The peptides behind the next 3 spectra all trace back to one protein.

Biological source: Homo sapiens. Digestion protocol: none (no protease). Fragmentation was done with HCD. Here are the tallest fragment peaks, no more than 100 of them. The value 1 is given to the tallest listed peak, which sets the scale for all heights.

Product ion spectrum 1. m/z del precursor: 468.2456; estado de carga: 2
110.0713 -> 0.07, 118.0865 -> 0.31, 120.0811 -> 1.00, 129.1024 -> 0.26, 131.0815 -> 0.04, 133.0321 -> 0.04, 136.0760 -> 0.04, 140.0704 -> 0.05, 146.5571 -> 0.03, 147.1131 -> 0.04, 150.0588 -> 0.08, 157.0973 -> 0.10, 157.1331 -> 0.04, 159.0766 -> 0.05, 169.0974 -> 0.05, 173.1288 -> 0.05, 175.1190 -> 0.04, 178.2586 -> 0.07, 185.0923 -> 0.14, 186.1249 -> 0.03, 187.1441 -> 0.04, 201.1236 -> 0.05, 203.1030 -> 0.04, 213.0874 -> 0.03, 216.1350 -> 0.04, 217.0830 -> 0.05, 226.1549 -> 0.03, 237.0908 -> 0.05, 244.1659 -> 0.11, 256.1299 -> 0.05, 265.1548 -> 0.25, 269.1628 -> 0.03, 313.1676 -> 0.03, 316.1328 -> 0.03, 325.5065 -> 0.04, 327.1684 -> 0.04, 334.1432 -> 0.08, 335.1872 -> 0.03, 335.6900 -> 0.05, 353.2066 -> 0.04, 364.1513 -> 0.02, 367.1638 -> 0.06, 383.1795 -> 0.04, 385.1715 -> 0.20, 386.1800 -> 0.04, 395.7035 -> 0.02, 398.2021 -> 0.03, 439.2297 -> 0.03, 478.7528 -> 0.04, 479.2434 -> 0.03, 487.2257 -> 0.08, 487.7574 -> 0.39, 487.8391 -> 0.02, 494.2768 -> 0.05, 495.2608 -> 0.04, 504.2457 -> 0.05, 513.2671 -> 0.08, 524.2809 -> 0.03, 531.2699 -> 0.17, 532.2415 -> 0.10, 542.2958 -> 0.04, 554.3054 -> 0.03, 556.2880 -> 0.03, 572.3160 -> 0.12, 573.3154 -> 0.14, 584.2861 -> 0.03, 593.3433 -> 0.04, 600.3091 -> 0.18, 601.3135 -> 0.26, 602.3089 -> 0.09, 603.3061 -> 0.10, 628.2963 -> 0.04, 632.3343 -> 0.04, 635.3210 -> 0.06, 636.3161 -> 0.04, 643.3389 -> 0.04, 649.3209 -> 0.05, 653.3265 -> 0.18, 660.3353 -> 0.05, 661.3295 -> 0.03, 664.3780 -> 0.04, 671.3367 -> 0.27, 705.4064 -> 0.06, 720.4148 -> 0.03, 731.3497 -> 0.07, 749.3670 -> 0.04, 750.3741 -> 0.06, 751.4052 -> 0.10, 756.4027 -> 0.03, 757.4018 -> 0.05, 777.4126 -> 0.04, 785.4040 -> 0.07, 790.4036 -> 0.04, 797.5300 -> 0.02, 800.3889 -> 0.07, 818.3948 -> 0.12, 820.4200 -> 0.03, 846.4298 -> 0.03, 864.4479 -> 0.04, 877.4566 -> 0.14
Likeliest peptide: ASKPASEFV
Probability correct: 99%
Fragment ions:
118.0865 → y1
265.1548 → y2
649.3209 → y6
777.4126 → y7
864.4479 → y8
159.0766 → b2
542.2958 → b6
671.3367 → b7
846.4298 → y8-H2O
269.1628 → b3-H2O
524.2809 → b6-H2O
653.3265 → b7-H2O
327.1684 → b7-H2O^2+
800.3889 → b8-H2O
131.0815 → a2
643.3389 → a7
256.1299 → int PAS
364.1513 → int SEF
385.1715 → int PASE
532.2415 → int PASEF
120.0811 → imm(F)
Probably co-isolated: SPSAVFATR (2+), giving y1 175.1190, b2 185.0923, y5 593.3433, b7 660.3353, y6 664.3780, y7 751.4052

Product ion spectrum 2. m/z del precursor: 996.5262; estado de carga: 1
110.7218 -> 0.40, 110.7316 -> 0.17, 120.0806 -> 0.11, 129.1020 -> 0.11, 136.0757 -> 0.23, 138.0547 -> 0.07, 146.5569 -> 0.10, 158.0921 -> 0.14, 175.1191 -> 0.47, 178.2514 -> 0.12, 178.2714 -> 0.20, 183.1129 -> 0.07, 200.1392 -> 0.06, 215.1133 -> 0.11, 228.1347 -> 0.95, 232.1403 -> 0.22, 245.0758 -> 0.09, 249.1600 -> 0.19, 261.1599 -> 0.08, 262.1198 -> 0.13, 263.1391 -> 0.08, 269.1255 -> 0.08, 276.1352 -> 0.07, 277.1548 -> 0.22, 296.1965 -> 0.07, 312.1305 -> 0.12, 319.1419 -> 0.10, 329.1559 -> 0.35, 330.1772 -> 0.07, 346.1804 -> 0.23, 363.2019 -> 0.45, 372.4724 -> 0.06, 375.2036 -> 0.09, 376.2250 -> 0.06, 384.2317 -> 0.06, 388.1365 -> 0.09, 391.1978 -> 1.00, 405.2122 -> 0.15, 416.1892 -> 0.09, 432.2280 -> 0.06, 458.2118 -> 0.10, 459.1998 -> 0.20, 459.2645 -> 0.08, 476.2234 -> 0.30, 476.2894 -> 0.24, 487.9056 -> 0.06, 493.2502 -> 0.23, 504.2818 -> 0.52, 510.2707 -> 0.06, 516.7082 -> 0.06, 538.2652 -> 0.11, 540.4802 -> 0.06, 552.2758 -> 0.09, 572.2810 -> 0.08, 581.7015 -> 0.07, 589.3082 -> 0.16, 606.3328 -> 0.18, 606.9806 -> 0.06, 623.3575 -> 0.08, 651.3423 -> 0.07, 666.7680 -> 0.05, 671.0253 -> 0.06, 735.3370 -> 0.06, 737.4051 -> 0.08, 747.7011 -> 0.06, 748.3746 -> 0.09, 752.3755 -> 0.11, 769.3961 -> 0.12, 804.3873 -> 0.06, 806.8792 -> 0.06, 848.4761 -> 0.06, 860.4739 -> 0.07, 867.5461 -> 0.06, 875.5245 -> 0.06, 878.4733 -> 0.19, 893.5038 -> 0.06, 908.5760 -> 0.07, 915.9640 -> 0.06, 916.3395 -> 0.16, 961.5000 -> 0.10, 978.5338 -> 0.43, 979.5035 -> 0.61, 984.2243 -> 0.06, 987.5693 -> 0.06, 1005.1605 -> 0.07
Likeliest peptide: GAVYIFNGR
Probability correct: 99%
Fragment ions:
175.1191 → y1
232.1403 → y2
346.1804 → y3
493.2502 → y4
606.3328 → y5
769.3961 → y6
228.1347 → b3
391.1978 → b4
504.2818 → b5
651.3423 → b6
476.2234 → y4-NH3
589.3082 → y5-NH3
752.3755 → y6-NH3
748.3746 → b7-NH3
200.1392 → a3
363.2019 → a4
476.2894 → a5
623.3575 → a6
979.5035 → precursor-NH3
249.1600 → int YI-CO
261.1599 → int IF
262.1198 → int FN
263.1391 → int VY
277.1548 → int YI
319.1419 → int FNG
375.2036 → int IFN
376.2250 → int VYI
538.2652 → int YIFN
120.0806 → imm(F)
136.0757 → imm(Y)

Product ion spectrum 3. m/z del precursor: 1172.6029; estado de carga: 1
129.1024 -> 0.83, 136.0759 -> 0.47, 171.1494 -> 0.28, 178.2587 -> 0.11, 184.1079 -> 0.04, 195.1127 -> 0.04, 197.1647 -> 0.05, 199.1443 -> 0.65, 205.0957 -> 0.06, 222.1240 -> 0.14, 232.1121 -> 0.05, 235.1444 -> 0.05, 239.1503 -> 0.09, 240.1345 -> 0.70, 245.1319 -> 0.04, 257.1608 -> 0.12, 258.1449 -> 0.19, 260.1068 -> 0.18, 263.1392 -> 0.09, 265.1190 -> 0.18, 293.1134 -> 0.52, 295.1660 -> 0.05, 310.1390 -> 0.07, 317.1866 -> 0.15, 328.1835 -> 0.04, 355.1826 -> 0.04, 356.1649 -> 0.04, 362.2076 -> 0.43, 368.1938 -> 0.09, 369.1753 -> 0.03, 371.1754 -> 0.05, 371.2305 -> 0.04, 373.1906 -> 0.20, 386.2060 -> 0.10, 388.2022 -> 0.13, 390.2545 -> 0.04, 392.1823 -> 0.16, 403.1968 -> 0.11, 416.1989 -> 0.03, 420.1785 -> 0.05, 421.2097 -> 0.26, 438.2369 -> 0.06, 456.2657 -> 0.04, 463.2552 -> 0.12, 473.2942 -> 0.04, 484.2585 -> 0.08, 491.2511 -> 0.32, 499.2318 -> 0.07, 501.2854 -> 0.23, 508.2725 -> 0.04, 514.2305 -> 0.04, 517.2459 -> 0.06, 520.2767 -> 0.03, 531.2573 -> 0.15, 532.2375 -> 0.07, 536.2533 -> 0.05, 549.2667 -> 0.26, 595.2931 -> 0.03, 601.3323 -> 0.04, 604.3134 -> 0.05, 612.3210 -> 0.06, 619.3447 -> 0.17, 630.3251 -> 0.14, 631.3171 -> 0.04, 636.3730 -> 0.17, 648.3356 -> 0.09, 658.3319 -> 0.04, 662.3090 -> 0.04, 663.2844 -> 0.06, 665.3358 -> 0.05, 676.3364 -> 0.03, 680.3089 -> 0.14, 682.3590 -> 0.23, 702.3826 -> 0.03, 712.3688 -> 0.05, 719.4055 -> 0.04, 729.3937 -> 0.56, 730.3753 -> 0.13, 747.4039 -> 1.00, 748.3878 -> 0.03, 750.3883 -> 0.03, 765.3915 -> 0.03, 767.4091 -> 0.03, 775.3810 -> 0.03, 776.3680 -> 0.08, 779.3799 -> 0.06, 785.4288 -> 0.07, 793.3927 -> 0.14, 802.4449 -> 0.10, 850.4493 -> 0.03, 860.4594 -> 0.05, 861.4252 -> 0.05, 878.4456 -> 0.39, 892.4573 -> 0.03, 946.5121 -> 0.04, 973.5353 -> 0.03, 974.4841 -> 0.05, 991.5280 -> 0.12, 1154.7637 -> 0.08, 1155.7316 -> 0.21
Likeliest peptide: VVYEKQMLY
Probability correct: 99%
Fragment ions:
295.1660 → y2
682.3590 → y5
199.1443 → b2
362.2076 → b3
491.2511 → b4
619.3447 → b5
747.4039 → b6
878.4456 → b7
991.5280 → b8
536.2533 → y4-H2O
665.3358 → y5-NH3
793.3927 → y6-H2O
601.3323 → b5-H2O
729.3937 → b6-H2O
730.3753 → b6-NH3
861.4252 → b7-NH3
171.1494 → a2
463.2552 → a4
719.4055 → a6
850.4493 → a7
368.1938 → int EKQ-H2O
373.1906 → int QML
386.2060 → int EKQ
388.2022 → int KQM
392.1823 → int VYE
403.1968 → int YEK-H2O
421.2097 → int YEK
501.2854 → int KQML
517.2459 → int EKQM
520.2767 → int VYEK
549.2667 → int YEKQ
136.0759 → imm(Y)

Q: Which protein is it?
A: Integrin alpha-L (ITGAL, P20701).

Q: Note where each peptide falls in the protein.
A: ASKPASEFV (303-311), GAVYIFNGR (549-557), VVYEKQMLY (1083-1091).

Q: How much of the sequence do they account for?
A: 27 of 1170 residues; coverage 2%.